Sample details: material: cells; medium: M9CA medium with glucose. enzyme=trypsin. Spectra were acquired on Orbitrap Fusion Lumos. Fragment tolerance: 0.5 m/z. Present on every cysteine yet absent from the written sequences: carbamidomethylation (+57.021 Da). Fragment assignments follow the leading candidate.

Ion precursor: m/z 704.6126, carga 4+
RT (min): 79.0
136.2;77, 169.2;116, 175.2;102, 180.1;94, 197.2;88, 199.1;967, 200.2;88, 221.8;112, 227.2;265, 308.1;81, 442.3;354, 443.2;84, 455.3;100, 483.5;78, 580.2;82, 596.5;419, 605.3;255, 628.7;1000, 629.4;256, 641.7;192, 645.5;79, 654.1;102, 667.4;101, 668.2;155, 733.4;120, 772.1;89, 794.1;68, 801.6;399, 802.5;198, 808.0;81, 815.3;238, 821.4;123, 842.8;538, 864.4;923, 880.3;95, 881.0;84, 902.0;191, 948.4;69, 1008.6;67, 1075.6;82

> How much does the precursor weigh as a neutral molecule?
Neutral mass: 2814.421 Da; formula: (m/z − 1.00728) × 4.

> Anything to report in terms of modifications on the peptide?
Yes. Modification(s): oxidation on M3 and oxidation on M16.

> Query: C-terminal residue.
Arginine, symbol R.

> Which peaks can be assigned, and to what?
- y11^2, 628.7
- a2, 199.1
- y7, 801.6
- y4, 442.3
- b2, 227.2
- y5, 605.3
- y7 M+1, 802.5
- y16^3, 641.7
- y4^2, 221.8
- y1, 175.2
- b12-18^2 or y19^3, 772.1
- y4 M+1, 443.2
- y18^2, 1075.6
- Y immonium, 136.2
- y8, 948.4

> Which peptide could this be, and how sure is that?
* IIM[+15.9949]EYLDERFPHPPLM[+15.9949]PVYPVAR, probability 0.99

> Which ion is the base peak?
The peak at m/z 628.7 is assigned to y11^2, which represents the last 11 residues (PPLMPVYPVAR), charge 2+.

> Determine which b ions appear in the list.
b2.